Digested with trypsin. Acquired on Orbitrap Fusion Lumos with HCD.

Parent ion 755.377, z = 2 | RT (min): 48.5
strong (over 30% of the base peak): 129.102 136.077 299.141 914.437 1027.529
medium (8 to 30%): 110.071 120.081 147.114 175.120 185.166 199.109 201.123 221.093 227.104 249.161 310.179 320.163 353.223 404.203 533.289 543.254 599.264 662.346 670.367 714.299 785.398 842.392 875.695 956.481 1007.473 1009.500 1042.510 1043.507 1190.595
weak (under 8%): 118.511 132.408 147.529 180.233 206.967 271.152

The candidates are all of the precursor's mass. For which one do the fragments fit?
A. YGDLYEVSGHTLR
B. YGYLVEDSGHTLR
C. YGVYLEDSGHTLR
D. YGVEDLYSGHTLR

C, sequence YGVYLEDSGHTLR. A count of matched b and y ions gives 3 for A, 5 for B, 8 for C and 5 for D.

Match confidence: near certain, 99%
Annotation:
mz,ion
175.12,y1
670.37,y6
785.40,y7
914.44,y8
1027.53,y9
1190.60,y10
221.09,b2
320.16,b3
1009.50,y9-H2O
110.07,H immonium
136.08,Y immonium